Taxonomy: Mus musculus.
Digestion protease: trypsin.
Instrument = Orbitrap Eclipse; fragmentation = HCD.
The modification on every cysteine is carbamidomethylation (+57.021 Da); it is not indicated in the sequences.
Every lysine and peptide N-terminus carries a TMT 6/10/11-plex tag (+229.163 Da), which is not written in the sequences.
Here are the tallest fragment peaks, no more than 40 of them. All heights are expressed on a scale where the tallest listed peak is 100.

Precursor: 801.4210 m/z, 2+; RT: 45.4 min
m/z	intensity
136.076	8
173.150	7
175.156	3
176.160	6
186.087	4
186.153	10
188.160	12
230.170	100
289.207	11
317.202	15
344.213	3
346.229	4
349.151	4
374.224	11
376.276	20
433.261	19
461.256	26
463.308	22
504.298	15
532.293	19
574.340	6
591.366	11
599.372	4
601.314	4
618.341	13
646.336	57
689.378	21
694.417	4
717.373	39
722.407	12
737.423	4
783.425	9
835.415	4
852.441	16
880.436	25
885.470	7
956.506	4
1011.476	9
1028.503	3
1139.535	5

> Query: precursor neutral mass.
M = (m/z − 1.00728) × 2 = 1600.827 Da.

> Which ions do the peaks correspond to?
y1 +K: 376.28
y2 +S: 463.31
y3 +Q: 591.37
y4 +M: 722.41
y5 +Y: 885.47
y6 +A: 956.51
b1 +S: 317.20
b2 +G: 374.22
b3 +S: 461.26
b4 +A: 532.29
b5 +N: 646.34
b6 +A: 717.37
b7 +Y: 880.44
b8 +M: 1011.48
b9 +Q: 1139.54
y3-NH3: 574.34
a1: 289.21
a2: 346.23
a3: 433.26
a4: 504.30
a5: 618.34
a6: 689.38
a7: 852.44
internal-AN: 186.09
internal-NAY: 349.15
Imm-Y: 136.08
intact tag: 230.17

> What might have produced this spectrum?
SGSANAYMQSK
Posterior probability: 0.99
Not ruled out: n/a

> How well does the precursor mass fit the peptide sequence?
Calculation gives m/z 801.4215, hence an error of -0.6 ppm.

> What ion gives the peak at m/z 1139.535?
m/z 1139.535 is identified as b9, representing the first 9 residues (SGSANAYMQ), charge 1+.